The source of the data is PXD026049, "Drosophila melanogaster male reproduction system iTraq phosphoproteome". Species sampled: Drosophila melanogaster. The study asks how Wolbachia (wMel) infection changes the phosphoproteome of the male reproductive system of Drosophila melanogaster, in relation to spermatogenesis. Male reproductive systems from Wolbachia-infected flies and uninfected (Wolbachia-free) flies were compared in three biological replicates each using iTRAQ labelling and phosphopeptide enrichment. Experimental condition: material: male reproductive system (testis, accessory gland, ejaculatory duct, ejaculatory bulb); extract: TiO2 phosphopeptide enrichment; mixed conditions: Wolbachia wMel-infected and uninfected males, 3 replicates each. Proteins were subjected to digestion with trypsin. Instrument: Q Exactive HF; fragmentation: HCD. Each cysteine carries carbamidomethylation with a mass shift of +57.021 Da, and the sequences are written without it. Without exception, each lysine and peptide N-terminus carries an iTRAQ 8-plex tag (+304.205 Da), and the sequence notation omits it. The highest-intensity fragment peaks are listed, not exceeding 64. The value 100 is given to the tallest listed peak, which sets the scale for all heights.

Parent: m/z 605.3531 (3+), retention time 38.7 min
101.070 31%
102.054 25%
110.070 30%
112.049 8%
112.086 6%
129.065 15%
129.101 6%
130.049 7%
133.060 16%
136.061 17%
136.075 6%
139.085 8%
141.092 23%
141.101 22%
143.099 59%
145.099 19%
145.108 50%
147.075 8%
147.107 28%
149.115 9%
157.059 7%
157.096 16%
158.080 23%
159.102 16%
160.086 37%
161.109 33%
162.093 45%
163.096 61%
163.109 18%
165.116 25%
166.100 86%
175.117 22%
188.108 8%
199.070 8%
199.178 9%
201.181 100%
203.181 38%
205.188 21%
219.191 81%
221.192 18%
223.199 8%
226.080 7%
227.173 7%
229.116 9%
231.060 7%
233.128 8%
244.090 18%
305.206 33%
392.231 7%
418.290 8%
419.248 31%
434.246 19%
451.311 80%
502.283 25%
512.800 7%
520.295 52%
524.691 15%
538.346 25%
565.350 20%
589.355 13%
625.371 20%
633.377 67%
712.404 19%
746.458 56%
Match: NTLLLDQSSSK 99%
Share of listed intensity explained: 27% | Bonds covered: 8 of 10 | From protein: Accessory gland protein Acp36DE (Acp36DE, Q9V3R1) | Residues: 856-866 | Taxon: Drosophila melanogaster
Fragment ions: 101.070 is immonium Q, 305.206 is intact tag, 419.248 is b1, 451.311 is y1, 502.283 is b2-H2O, 520.295 is b2, 538.346 is y2, 625.371 is y3, 633.377 is b3, 712.404 is y4, 746.458 is b4